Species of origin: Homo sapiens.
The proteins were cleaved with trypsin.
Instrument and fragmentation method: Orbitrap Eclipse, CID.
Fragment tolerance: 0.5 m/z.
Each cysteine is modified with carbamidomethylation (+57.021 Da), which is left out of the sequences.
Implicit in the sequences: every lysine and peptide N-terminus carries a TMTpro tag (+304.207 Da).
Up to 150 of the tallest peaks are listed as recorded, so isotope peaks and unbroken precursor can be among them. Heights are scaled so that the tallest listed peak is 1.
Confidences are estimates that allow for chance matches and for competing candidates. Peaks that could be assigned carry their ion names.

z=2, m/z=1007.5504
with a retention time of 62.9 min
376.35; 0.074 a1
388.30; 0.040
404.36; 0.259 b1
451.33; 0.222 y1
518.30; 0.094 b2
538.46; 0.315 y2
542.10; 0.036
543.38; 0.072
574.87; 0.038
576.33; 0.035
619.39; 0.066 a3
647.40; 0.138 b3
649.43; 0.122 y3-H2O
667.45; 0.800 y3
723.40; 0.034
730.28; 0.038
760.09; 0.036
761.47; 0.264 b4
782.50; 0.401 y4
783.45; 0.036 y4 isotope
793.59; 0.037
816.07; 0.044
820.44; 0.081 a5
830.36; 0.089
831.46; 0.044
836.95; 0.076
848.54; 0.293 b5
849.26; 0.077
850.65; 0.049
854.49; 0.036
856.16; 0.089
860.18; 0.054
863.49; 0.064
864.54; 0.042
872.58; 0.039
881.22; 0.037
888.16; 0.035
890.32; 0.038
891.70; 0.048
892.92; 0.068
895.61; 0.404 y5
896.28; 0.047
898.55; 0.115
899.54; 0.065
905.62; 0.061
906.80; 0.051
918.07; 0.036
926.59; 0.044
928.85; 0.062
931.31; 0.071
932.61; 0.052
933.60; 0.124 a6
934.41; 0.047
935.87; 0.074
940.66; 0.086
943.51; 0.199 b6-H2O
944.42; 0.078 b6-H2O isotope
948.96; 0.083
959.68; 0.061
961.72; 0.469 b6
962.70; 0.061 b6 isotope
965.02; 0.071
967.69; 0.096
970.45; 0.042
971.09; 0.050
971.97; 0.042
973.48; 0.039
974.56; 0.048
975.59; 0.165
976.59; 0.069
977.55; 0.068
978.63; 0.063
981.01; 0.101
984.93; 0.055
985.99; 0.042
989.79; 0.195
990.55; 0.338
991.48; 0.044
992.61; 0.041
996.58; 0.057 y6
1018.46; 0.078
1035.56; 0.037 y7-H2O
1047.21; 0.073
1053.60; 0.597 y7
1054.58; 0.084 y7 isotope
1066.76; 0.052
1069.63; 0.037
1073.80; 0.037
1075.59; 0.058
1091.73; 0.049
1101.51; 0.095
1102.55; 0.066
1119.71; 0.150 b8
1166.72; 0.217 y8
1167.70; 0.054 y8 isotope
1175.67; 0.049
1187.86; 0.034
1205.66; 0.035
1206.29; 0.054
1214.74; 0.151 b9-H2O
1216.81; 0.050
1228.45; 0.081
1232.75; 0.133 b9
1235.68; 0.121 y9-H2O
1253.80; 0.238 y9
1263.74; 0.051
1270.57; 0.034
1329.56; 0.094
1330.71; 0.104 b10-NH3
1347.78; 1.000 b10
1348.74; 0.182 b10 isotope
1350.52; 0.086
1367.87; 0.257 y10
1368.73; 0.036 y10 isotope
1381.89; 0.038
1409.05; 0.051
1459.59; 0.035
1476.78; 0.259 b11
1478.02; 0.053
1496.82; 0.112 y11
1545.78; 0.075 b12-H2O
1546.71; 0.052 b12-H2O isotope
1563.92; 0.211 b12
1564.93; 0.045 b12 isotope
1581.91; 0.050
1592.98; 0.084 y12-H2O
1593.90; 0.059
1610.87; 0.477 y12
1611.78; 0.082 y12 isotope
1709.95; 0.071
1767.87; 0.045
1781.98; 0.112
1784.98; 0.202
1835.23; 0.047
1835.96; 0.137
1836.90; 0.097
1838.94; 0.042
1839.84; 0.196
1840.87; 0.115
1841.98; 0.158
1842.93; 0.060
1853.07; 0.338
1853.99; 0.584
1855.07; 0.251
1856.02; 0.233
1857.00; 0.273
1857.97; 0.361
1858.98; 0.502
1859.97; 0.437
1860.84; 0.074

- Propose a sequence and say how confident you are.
  1. VNENSLGTLDESK	99%

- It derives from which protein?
  WW domain-binding protein 4 (WBP4, O75554), residues 209 to 221.

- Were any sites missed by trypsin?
  Missed cleavages: none.